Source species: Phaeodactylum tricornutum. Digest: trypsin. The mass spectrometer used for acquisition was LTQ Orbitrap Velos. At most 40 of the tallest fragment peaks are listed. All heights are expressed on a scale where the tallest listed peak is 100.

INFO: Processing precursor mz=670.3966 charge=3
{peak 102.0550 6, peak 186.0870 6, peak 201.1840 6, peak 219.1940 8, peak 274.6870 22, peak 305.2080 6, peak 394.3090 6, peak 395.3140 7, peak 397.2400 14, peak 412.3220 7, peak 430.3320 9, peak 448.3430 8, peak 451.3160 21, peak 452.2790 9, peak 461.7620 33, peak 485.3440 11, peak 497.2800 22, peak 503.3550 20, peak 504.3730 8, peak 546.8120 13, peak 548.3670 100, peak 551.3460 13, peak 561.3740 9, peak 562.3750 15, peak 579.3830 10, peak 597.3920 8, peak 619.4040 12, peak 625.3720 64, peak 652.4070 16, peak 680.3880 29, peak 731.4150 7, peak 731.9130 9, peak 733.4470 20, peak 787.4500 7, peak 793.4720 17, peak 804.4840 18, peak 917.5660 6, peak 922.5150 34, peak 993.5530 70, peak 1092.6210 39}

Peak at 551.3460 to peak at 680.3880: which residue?
Peak-to-peak difference 129.0420; matches glutamate (E), residue mass 129.0426.

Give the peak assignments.
451.3160 (y1); 548.3670 (y2); 274.6870 (y2++); 619.4040 (y3); 733.4470 (y4); 804.4840 (y5); 917.5660 (y6); 452.2790 (b1); 551.3460 (b2); 680.3880 (b3); 793.4720 (b4); 922.5150 (b5); 993.5530 (b6); 1092.6210 (b7); 787.4500 (y5-NH3); 186.0870 (int. AN); 102.0550 (imm E)

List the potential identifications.
(itraq8)-FVELEAVLANAPK(itraq8)
How sure: secure, 99%